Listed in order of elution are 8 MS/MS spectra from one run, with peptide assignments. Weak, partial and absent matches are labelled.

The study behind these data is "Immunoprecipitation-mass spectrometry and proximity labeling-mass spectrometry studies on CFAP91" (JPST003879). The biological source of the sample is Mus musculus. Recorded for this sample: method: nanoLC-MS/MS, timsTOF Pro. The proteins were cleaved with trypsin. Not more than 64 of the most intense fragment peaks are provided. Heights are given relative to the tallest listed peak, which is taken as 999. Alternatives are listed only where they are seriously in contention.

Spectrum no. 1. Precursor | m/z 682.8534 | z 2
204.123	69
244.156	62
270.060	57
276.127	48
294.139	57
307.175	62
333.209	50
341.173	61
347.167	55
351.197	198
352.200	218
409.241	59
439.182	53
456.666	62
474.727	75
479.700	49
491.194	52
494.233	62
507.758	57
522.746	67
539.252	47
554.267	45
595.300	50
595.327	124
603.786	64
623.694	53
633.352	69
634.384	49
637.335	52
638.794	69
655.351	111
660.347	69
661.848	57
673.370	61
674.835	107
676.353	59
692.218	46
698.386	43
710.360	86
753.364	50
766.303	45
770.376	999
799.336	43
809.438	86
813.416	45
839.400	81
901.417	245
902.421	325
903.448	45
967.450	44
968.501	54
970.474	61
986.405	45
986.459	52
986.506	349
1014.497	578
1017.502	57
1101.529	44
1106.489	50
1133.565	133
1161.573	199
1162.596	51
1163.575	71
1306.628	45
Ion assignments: no assignments
Candidates, best first: unknown

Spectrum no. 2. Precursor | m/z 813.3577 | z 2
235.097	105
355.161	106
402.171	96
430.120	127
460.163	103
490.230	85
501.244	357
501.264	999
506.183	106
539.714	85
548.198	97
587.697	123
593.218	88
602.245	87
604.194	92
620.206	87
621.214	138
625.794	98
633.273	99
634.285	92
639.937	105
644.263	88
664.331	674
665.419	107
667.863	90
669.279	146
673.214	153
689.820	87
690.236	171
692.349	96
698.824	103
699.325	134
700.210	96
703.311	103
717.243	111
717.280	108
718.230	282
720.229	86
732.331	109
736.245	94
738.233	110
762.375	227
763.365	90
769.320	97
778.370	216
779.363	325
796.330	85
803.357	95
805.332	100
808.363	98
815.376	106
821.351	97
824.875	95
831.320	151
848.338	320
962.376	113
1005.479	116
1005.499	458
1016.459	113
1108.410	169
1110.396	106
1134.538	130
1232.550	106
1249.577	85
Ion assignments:
501.264,y4
664.331,y5
778.370,y6
1005.499,y8
1134.538,y9
1249.577,y10
698.824,y11²⁺
621.214,b5
848.338,b7
962.376,b8
1232.550,y10-NH3
689.820,y11-H2O²⁺
717.243,b6-H2O
718.230,b6-NH3
831.320,b7-NH3
1108.410,b9-NH3
593.218,a5
355.161,internal PEQ
506.183,internal FDEN
699.325,y11²⁺ 13C
Candidates, best first:
  GD[+57.0215]FDENLNYPEQK (confidence 40%)
  [+57.0215]-GDFDENLNYPEQK (confidence 20%)

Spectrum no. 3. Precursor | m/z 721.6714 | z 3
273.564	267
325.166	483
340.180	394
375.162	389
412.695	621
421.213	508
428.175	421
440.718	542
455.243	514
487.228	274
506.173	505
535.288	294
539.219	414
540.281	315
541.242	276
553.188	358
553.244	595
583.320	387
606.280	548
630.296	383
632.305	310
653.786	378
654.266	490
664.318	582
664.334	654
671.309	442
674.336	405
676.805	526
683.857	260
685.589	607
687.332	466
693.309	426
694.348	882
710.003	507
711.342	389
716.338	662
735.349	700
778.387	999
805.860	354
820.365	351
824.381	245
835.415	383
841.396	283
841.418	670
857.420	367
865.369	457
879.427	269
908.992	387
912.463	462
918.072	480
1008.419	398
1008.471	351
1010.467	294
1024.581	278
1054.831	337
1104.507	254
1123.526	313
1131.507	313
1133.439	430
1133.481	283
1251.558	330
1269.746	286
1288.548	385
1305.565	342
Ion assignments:
535.288,y4
664.334,y5
778.387,y6
879.427,y7
1008.471,y8
1251.558,y10
711.342,y12²⁺
841.418,b9
912.463,b10
1104.507,y9-H2O
553.244,y9-NH3²⁺
1305.565,y11-NH3
824.381,b9-NH3
Candidates, best first:
  AMLSGPGQVAENETNEVNFR (confidence 40%)

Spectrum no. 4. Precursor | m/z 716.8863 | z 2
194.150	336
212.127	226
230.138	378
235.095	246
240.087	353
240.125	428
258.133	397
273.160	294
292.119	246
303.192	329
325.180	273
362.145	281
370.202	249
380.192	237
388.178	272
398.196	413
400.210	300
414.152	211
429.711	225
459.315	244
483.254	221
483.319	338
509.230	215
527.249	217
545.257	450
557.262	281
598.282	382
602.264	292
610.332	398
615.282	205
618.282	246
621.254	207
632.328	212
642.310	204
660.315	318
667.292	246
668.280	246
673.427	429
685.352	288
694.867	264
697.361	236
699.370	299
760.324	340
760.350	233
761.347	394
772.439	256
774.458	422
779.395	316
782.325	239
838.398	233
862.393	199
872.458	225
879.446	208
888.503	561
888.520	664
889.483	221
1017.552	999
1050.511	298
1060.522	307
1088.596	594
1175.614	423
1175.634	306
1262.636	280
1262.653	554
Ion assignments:
673.427,y7
774.458,y8
888.520,y9
1017.552,y10
1088.596,y11
1175.634,y12
1262.653,y13
545.257,b5
760.350,b7
398.196,b4-H2O
527.249,b5-H2O
Candidates, best first:
  [+57.0215]-ISSAENTISAVVGK (confidence 85%)
Precursor mass error: +0.8 ppm

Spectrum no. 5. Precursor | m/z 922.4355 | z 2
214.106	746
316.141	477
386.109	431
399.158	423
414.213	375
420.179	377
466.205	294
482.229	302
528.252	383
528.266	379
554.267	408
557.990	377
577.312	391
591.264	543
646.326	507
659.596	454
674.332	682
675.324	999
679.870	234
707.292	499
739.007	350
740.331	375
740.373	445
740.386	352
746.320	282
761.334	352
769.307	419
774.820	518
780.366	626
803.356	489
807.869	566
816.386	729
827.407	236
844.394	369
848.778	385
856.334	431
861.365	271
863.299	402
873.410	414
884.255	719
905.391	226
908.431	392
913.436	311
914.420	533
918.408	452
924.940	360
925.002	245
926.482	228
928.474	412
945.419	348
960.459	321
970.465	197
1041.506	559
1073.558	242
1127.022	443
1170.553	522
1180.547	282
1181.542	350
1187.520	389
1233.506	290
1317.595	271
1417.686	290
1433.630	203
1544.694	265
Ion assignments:
577.312,y5
740.386,y6
827.407,y7
926.482,y8
1041.506,y9
1170.553,y10
1317.595,y11
780.366,y13²⁺
844.394,y15²⁺
674.332,b6
803.356,b7
918.408,b8
913.436,precursor-H2O²⁺
Candidates, best first:
  [+57.0215]-VGAQNFEDVSYESTLK (confidence 65%)

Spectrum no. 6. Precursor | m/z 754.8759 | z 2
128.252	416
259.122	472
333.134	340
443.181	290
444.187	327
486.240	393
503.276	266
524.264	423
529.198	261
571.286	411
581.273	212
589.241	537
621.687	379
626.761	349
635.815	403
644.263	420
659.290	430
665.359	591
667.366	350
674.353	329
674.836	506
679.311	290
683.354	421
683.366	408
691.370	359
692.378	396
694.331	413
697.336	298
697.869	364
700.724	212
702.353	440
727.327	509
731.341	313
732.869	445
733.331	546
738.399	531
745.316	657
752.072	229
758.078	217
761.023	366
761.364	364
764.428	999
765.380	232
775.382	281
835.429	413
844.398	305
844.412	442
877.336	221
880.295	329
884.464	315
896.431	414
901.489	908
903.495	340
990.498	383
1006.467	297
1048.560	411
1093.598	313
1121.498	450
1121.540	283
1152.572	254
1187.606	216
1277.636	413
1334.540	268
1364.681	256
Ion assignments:
665.359,y5
764.428,y6
901.489,y7
1048.560,y8
1364.681,y11
333.134,b3
745.316,b6
844.398,b7
884.464,y7-NH3
443.181,b4-H2O
727.327,b6-H2O
Candidates, best first:
  [+57.0215]-SSTQFHVFELTR (confidence 70%)

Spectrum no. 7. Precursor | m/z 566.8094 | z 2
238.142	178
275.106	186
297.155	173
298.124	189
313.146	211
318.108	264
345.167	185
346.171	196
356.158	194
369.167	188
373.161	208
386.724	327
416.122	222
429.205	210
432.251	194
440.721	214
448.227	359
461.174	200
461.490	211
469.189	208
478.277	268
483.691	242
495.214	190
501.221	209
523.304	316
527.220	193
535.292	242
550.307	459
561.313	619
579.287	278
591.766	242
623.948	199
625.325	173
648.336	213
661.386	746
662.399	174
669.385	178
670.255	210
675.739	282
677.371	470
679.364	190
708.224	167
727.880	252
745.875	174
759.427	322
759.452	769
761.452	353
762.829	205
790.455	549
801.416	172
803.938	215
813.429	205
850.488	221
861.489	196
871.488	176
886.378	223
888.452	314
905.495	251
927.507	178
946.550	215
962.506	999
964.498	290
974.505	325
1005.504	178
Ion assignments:
478.277,y4
677.371,y6
790.455,y7
905.495,y8
962.506,y9
888.452,y8-NH3
Candidates, best first:
  [+57.0215]-IGDLQAFVGR (confidence 40%)

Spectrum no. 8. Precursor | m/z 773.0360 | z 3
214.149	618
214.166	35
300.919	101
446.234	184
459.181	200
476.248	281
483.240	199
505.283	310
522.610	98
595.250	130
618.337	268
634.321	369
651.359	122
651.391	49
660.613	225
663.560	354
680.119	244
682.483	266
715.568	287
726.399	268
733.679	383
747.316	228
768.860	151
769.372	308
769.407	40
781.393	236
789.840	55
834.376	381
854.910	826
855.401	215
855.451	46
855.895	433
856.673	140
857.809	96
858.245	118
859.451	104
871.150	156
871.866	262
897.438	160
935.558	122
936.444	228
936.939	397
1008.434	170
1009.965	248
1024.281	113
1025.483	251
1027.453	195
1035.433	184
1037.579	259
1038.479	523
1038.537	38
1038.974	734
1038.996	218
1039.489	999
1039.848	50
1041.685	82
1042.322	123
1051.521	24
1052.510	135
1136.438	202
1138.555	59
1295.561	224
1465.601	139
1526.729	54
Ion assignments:
781.393,y6
1138.555,y9
854.910,y14²⁺
936.444,y15²⁺
1009.965,y16²⁺
1038.479,y17²⁺
446.234,b4
768.860,b13²⁺
834.376,b14²⁺
1008.434,y8-NH3
936.939,y15²⁺ 13C
1038.974,y17²⁺ 13C
Candidates, best first:
  [+57.0215]-AIGFYPSEEKIEDMFNEIK (confidence 35%)